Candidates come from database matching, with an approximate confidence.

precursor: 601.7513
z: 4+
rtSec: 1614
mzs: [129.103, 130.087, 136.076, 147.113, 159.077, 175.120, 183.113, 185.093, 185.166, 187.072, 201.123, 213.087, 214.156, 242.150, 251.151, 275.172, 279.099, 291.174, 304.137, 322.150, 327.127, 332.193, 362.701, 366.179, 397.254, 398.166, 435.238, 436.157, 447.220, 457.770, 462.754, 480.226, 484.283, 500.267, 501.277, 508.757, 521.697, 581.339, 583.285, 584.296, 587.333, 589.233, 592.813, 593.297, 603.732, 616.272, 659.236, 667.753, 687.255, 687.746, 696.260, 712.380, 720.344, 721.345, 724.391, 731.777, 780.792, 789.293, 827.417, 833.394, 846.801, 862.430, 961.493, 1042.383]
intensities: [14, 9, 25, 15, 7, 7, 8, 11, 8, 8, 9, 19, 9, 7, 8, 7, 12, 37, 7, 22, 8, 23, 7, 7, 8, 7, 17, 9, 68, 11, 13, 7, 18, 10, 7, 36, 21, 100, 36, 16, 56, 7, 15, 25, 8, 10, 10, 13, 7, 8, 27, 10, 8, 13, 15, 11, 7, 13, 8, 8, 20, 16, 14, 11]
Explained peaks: y1 +K (147.11) | y3 +HI (397.25) | y4 +S (484.28) | y5 +P (581.34) | y5²⁺ (291.17) | y6 +M (712.38) | y7 +D (827.42) | b2 +PD (213.09) | b3 +N (327.13) | b9 (1042.38) | b9²⁺ (521.70) | b11²⁺ +YE (667.75) | b12²⁺ +G (696.26) | b13²⁺ +A (731.78) | b14²⁺ +D (789.29) | b15²⁺ +D (846.80) | y1-H2O (129.10) | y1-NH3 (130.09) | b11-NH3²⁺ (659.24) | b12-H2O²⁺ (687.26) | b12-NH3²⁺ (687.75) | a2 (185.09) | internal EG-CO (159.08) | internal EG (187.07) | internal HI (251.15) | internal DY (279.10) | internal PSH (322.15) | immonium Y (136.08)
Proposed sequence: PDNGNYEHDYEGADDMPSHIK [99%]
Mods: none
Share of listed intensity explained: 47%
Cleavages seen: 12 of 20
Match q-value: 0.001
Species: Escherichia coli
Specificity: one end was not made by the enzyme
Residues whose order the peaks leave open: P1-D2, G4-D9, Y10-E11, H19-I20

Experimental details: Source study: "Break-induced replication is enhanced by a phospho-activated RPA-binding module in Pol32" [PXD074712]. Species listed for the study: Escherichia coli and Saccharomyces cerevisiae. Sample conditions: material: recombinant Trx-Pol32 RBM (aa 248-264) fusion protein expressed in E. coli; treatment: in vitro kinase reaction with TAP-tagged Cdc5. Proteins were subjected to digestion with trypsin. Tandem mass spectra were obtained on Orbitrap Exploris 480 by means of HCD fragmentation.